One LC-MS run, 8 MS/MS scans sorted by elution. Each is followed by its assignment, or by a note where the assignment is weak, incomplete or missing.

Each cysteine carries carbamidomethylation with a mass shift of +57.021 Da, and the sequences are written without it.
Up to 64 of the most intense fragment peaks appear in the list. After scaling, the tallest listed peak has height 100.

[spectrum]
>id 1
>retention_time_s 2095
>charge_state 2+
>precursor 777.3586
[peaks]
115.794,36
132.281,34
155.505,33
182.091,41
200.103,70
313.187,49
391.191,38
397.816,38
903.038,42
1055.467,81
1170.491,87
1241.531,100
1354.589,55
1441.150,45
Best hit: QAIADGTYQ[Deamidated]VDSER (confidence 0.80)
Fragment ions:
182.09: b2-H2O
200.10: b2
313.19: b3
391.19: y3
1055.47: y9
1170.49: y10
1241.53: y11

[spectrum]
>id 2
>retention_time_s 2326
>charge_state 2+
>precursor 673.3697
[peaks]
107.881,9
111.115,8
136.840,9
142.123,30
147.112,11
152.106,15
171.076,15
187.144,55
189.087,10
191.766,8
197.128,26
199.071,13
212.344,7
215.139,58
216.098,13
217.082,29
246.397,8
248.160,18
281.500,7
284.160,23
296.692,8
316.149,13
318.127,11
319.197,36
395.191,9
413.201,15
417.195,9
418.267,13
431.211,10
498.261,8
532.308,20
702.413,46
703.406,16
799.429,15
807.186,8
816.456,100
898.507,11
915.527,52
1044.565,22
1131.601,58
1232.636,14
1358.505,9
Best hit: LTSQ[Deamidated]VNGLNVATK (confidence 0.99)
Precursor mass error: -0.0 ppm
Explained intensity: 80%
Bond coverage: 11 of 12
Fragment ions:
147.11: y1
171.08: TS-H2O internal
187.14: a2
189.09: TS internal
197.13: b2-H2O
199.07: SQ[Deamidated]-H2O internal
215.14: b2
217.08: SQ[Deamidated] internal
248.16: y2
284.16: b3-H2O
316.15: SQ[Deamidated]V internal
318.13: TSQ[Deamidated] internal
319.20: y3
413.20: b4-H2O
417.20: TSQ[Deamidated]V internal
418.27: y4
431.21: b4
532.31: y5
702.41: y7
799.43: y8-NH3
816.46: y8
898.51: y9-NH3
915.53: y9
1044.57: y10
1131.60: y11
1232.64: y12

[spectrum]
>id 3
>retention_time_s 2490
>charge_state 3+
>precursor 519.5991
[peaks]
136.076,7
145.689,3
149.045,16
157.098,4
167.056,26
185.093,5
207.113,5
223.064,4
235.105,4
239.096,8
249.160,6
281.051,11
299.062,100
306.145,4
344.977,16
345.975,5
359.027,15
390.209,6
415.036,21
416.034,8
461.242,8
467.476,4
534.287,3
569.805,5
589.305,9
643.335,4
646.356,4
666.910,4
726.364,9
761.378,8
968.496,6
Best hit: SPSFAVELHQAASGR (confidence 0.99)
Precursor mass error: +0.7 ppm
Explained intensity: 18%
Bond coverage: 9 of 14
Taxon: Pseudomonas aeruginosa
Fragment ions:
157.10: a2
185.09: b2
390.21: y4
461.24: y5
534.29: y10²⁺
569.81: y11²⁺
589.31: b6
643.34: y12²⁺
726.36: y7
968.50: b9

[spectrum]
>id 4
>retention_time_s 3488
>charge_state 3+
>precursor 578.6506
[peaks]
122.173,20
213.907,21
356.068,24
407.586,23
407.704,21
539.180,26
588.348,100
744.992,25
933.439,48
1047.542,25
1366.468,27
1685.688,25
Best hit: LREQYGADLVSLVNR as its M+1 isotope (confidence 0.60)
Fragment ions:
588.35: y5
933.44: b8

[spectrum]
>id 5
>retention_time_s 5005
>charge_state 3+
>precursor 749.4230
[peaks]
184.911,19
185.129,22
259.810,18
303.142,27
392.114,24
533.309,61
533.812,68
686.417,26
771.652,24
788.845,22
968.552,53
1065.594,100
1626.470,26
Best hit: ALAWLLAANPSAPPGQGLEVLR as its M+2 isotope (confidence 0.60)
Fragment ions:
185.13: b2
533.31: y10²⁺
533.81: y10²⁺ isotope
686.42: y6
968.55: y9
1065.59: y10

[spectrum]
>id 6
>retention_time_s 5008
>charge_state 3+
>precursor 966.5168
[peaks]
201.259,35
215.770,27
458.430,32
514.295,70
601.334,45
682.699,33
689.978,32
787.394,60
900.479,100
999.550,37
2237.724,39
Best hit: SIGGIALQQWGTTGGAASQLVLDASPELR as its M+1 isotope (confidence 0.60)
Fragment ions:
514.30: y4
601.33: y5
787.39: y7
900.48: y8
999.55: y9

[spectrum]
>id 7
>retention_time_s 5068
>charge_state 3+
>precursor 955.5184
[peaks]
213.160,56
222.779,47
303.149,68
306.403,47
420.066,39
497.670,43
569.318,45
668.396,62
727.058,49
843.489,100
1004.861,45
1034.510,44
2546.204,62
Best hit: IVLENVDLTQGGQLNN[Deamidated]QAIINDLLQK (confidence 0.20); IVLENVDLTQGGQLN[Deamidated]NQAIINDLLQK (confidence 0.15); IVLENVDLTQGGQLNNQAIINDLLQK as its M+1 isotope (confidence 0.10); IVLENVDLTQGGQLNNQ[Deamidated]AIINDLLQK (confidence 0.05)
Fragment ions, taking the likeliest candidate:
213.16: b2
569.32: b5
668.40: b6
843.49: y7

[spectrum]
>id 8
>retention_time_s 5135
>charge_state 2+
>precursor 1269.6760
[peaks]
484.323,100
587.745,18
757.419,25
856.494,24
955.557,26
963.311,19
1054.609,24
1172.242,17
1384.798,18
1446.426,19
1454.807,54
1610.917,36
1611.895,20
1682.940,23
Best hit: ELAEDLANAGVATEVVVVTGDPLVR as its M+1 isotope (confidence 0.85)
Explained intensity: 68%
Bond coverage: 7 of 24
Fragment ions:
484.32: y4
757.42: y7
856.49: y8
955.56: y9
1054.61: y10
1454.81: y14
1610.92: y16

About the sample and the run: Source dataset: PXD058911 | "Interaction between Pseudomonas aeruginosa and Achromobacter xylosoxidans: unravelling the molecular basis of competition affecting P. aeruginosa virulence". The study covers Pseudomonas aeruginosa and Achromobacter xylosoxidans. The proteins underwent trypsin digestion. These spectra were measured on Q Exactive HF.